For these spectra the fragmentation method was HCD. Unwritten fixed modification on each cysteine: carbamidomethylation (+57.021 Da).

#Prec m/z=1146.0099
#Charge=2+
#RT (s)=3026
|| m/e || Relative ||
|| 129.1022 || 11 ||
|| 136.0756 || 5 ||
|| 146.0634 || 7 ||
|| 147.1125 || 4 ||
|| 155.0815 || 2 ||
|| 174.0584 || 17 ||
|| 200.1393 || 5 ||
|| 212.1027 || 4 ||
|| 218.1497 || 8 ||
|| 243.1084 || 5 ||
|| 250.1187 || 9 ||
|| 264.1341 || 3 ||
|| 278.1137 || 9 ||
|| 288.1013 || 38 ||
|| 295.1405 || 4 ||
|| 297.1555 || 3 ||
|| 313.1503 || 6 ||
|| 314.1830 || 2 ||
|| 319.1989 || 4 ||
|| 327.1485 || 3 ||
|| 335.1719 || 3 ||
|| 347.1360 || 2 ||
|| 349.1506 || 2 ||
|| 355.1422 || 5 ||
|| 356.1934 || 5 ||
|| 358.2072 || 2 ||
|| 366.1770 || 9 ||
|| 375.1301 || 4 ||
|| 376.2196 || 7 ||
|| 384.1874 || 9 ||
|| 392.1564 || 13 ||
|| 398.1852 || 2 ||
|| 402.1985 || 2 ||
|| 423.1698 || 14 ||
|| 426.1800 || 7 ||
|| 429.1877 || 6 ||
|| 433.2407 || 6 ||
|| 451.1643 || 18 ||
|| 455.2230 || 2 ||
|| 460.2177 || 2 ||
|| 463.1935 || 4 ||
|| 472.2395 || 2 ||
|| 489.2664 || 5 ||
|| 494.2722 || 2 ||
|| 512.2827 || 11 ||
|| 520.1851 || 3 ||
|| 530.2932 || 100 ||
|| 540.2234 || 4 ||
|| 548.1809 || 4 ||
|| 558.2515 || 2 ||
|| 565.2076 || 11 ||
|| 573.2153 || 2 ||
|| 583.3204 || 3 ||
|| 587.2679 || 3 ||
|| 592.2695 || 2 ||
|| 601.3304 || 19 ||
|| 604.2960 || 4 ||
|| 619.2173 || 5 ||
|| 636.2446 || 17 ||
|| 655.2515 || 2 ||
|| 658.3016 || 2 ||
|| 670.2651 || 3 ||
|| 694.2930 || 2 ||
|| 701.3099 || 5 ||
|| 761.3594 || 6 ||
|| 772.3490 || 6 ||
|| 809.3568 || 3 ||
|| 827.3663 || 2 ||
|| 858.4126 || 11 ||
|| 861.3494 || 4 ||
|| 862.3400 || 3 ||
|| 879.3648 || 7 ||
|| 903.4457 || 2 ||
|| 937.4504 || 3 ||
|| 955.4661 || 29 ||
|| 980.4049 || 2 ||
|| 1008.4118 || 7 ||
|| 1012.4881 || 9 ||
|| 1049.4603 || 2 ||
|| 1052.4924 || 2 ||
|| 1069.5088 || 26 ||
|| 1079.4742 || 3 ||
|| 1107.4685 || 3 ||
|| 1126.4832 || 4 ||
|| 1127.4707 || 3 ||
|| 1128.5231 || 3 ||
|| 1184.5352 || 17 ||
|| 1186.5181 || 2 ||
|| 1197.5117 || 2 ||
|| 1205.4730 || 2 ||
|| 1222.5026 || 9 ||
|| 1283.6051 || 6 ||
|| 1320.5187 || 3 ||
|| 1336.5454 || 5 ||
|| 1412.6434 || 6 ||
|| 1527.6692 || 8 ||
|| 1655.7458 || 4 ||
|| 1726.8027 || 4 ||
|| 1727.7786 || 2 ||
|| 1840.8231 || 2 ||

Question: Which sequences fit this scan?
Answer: [Acetyl]-MNYNAKDEVDGGPPCAPGGTAK (99%)

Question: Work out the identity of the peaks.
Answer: 129.1022 is y1-H2O; 136.0756 is immonium Y; 146.0634 is a1; 147.1125 is y1; 155.0815 is internal GP; 174.0584 is b1; 200.1393 is y2-H2O; 212.1027 is internal GGP; 218.1497 is y2; 250.1187 is internal NY-CO; 278.1137 is internal NY; 288.1013 is b2; 313.1503 is internal PGGT; 314.1830 is internal NAK; 319.1989 is y3; 349.1506 is internal YNA; 355.1422 is internal PPC; 358.2072 is y4-H2O; 376.2196 is y4; 384.1874 is internal PGGTA; 392.1564 is internal NYN; 423.1698 is a3; 426.1800 is internal PPCA; 433.2407 is y5; 451.1643 is b3; 463.1935 is internal NYNA; 472.2395 is internal KDEV; 512.2827 is y6-H2O; 530.2932 is y6; 540.2234 is internal PCAPGG; 548.1809 is b4-NH3; 565.2076 is b4; 583.3204 is y7-H2O; 601.3304 is y7; 619.2173 is b5-NH3; 636.2446 is b5; 761.3594 is y8; 858.4126 is y9; 861.3494 is b7-H2O; 862.3400 is b7-NH3; 879.3648 is b7; 937.4504 is y10-H2O; 955.4661 is y10; 1008.4118 is b8; 1012.4881 is y11; 1069.5088 is y12; 1107.4685 is b9; 1184.5352 is y13; 1205.4730 is b10-NH3; 1222.5026 is b10; 1283.6051 is y14; 1336.5454 is b12; 1412.6434 is y15; 1527.6692 is y16; 1726.8027 is y18

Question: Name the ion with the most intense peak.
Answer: The peak at m/z 530.2932 comes from y6, that is, the last 6 residues (PGGTAK), charge 1+.

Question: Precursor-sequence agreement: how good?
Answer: The computed m/z is 1146.0070; the error is therefore +2.5 ppm.